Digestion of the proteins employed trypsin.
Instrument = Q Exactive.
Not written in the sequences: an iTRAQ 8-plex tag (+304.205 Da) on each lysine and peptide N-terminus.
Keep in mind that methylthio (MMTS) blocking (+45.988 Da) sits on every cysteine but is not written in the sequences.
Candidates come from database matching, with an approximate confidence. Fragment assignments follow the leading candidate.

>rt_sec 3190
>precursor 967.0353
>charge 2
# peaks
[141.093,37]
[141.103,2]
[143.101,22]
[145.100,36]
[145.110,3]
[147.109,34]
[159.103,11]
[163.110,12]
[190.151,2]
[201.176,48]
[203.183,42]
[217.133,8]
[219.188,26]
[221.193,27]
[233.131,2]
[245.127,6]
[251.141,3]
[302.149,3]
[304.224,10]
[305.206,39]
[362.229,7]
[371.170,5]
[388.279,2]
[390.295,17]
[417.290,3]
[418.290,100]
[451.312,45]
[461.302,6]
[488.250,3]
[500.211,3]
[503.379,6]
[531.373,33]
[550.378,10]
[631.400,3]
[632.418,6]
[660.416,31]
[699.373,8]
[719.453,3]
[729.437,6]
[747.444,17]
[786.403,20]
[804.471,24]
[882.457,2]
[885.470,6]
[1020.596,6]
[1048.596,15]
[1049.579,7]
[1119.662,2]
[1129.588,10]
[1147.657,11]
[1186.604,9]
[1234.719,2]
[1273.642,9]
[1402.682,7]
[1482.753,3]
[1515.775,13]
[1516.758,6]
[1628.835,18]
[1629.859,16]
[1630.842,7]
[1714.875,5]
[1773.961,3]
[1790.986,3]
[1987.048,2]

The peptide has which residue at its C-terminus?
Residue: lysine (K).

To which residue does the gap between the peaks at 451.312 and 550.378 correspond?
A residue mass of 99.068, that of valine (V), matches the observed gap of 99.066.

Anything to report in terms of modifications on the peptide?
None.

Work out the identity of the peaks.
245.127 PF internal; 305.206 intact tag; 390.295 a1; 418.290 b1; 451.312 y1; 503.379 a2; 531.373 b2; 550.378 y2; 632.418 a3; 660.416 b3; 699.373 y3; 719.453 a4; 729.437 b4-H2O; 747.444 b4; 786.403 y4; 804.471 b5; 885.470 y5; 1020.596 a7; 1048.596 b7; 1119.662 a8; 1129.588 y7; 1147.657 b8; 1186.604 y8; 1273.642 y9; 1402.682 y10; 1482.753 b11; 1515.775 y11

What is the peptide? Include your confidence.
ILESGPFVSCVK
Confidence: 99%

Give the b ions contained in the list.
b1, b2, b3, b4, b5, b7, b8 and b11.

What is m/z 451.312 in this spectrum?
Ion y1 is the peak at m/z 451.312: the last residue (K), charge 1+.

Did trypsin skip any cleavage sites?
Missed cleavages: none.